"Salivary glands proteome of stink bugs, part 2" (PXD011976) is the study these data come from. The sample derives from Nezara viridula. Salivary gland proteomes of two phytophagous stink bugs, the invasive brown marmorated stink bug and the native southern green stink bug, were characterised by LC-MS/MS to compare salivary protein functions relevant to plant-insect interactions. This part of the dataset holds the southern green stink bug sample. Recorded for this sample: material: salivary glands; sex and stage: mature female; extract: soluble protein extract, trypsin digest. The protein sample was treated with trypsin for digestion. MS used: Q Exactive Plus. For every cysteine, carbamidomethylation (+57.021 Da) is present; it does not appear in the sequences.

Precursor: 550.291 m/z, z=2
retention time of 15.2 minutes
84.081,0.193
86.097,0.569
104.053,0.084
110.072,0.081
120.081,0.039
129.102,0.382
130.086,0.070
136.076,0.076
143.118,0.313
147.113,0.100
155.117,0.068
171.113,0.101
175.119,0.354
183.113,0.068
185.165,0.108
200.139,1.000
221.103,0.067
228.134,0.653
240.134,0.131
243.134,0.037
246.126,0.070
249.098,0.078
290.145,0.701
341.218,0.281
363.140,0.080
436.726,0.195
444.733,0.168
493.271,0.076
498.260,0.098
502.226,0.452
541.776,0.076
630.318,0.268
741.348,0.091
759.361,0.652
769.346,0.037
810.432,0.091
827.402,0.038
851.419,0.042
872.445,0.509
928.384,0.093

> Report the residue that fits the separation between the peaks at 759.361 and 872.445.
They sit 113.084 apart, and that matches leucine or isoleucine (L/I) (residue mass 113.084).

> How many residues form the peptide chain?
Residues: 9.

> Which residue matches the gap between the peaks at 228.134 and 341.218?
The spacing of 113.084 matches leucine or isoleucine (L/I), whose residue mass is 113.084.

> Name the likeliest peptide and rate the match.
NLIEKPDDR
Match probability: 0.99

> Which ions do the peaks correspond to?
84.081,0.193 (immonium K-17)
86.097,0.569 (immonium L/I)
104.053,0.084 (?)
110.072,0.081 (?)
120.081,0.039 (?)
129.102,0.382 (?)
130.086,0.070 (?)
136.076,0.076 (?)
143.118,0.313 (?)
147.113,0.100 (?)
155.117,0.068 (?)
171.113,0.101 (?)
175.119,0.354 (y1)
183.113,0.068 (?)
185.165,0.108 (?)
200.139,1.000 (a2)
221.103,0.067 (?)
228.134,0.653 (b2)
240.134,0.131 (?)
243.134,0.037 (internal IE)
246.126,0.070 (?)
249.098,0.078 (?)
290.145,0.701 (y2)
341.218,0.281 (b3)
363.140,0.080 (?)
436.726,0.195 (y7(2+))
444.733,0.168 (?)
493.271,0.076 (y8(2+))
498.260,0.098 (?)
502.226,0.452 (y4)
541.776,0.076 (precursor-17(2+))
630.318,0.268 (y5)
741.348,0.091 (y6-18)
759.361,0.652 (y6)
769.346,0.037 (?)
810.432,0.091 (b7)
827.402,0.038 (?)
851.419,0.042 (?)
872.445,0.509 (y7)
928.384,0.093 (?)

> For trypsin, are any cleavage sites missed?
Zero missed sites.

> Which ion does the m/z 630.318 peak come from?
m/z 630.318 = y5; the last 5 residues (KPDDR), charge 1+.